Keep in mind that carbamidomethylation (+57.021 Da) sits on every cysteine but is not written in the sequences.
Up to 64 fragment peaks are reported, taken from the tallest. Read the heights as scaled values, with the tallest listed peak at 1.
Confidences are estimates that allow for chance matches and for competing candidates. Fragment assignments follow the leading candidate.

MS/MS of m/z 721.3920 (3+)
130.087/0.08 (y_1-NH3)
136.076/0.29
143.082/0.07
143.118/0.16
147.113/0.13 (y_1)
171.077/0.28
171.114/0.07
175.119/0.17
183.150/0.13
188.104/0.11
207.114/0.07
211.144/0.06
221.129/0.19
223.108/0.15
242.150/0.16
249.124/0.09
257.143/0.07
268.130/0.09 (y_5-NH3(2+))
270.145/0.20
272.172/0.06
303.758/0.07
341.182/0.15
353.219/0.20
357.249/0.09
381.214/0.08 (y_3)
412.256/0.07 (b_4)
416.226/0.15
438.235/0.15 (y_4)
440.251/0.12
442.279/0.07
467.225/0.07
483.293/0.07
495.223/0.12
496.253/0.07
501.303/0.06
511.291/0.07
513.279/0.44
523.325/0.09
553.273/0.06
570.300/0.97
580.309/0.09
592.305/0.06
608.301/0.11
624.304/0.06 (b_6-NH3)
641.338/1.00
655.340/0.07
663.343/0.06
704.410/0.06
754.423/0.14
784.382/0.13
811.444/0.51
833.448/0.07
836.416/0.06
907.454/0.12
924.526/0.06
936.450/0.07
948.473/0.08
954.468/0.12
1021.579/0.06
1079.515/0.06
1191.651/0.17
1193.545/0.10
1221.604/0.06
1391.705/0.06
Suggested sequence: ALVQNDTLLQVKGTGANGSFK with an M+1 precursor (0.35); or (+43.01)-QIQELVEAIVLPMNHKEK (0.10); or something unlisted (0.55)
More than one peptide fits the precursor and some of the fragments.

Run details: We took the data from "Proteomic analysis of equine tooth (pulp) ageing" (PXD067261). Taxonomy: Equus caballus. Sample conditions: material: dental pulp of cheek tooth; extract: guanidine hydrochloride extract. The protease here was trypsin. Mass spectrometer: Q Exactive HF.